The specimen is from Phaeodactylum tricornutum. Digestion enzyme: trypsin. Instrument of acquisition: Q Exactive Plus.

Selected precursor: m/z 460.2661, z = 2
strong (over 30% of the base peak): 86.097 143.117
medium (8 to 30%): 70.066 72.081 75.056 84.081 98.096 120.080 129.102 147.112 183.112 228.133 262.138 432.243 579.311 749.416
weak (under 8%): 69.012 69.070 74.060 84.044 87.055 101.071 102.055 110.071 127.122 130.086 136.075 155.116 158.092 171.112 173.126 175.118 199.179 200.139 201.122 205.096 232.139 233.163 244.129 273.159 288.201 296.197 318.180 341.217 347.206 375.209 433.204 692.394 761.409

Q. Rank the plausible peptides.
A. [Carbamidomethyl]-IGLFGLDK (confidence 0.85) or something else (confidence 0.15)

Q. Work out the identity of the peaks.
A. 147.112 [y1 +K], 262.138 [y2 +D], 432.243 [y4 +GL], 579.311 [y5 +F], 692.394 [y6 +L], 749.416 [y7 +G], 375.209 [y7++], 171.112 [b1 +[Carbamidomethyl]-I], 228.133 [b2 +G], 341.217 [b3 +L], 129.102 [y1-H2O], 130.086 [y1-NH3], 244.129 [y2-H2O], 143.117 [a1], 200.139 [a2], 205.096 [internal-FG], 318.180 [internal-GLF], 433.204 [internal-FGLD], 84.081 [imm(K-NH3)], 86.097 [imm(L/I)], 120.080 [imm(F)]

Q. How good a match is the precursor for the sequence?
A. Calculated m/z 460.2660 implies an error of +0.2 ppm.

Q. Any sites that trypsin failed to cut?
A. Zero missed sites.